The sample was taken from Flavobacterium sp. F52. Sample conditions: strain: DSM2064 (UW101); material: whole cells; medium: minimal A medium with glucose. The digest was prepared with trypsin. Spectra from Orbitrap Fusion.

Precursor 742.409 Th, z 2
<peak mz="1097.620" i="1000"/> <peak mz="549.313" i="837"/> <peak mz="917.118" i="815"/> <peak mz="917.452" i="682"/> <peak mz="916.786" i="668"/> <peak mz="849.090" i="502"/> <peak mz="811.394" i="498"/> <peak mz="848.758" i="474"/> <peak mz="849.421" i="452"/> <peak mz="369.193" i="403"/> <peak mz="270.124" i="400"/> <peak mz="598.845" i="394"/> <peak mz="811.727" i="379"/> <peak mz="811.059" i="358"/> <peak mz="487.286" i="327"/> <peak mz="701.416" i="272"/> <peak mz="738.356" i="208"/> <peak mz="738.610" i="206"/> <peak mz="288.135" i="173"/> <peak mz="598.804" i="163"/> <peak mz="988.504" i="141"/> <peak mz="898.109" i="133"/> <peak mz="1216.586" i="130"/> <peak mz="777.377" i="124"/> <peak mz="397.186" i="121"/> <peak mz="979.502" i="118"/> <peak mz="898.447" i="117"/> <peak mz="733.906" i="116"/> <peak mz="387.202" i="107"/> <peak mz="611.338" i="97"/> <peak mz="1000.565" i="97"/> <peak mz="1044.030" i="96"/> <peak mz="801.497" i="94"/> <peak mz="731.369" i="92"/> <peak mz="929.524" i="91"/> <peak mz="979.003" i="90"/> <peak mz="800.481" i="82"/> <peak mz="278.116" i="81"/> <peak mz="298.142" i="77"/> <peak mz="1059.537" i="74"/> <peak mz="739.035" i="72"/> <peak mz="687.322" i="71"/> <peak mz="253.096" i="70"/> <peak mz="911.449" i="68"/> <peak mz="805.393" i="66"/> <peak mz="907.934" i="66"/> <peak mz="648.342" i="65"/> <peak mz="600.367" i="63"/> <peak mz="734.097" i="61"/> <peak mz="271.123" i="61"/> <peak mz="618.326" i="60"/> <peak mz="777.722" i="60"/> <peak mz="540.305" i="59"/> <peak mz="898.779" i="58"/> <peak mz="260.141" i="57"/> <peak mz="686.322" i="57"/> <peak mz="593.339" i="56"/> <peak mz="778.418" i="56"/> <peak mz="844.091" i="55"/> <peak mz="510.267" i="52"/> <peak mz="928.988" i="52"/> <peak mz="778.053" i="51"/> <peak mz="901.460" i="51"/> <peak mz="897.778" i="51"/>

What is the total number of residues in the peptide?
The peptide is 14 residues long.

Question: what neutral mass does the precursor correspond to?
(m/z − 1.00728) × 2 = 1482.803 Da.

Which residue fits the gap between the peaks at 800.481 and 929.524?
gap=129.043; residue=glutamate (E); residue mass=129.043

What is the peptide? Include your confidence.
  WTVPAEVTLPVGSK 99%

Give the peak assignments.
  1097.620 y11
  549.313 y11²⁺
  369.193 b3-H2O
  270.124 b2-H2O
  598.845 y12²⁺
  487.286 y5
  701.416 y7
  288.135 b2
  733.906 precursor-NH3²⁺
  387.202 b3
  611.338 internal PAEVTL
  1000.565 y10
  929.524 y9
  800.481 y8
  600.367 y6
  540.305 y11-H2O²⁺
  260.141 a2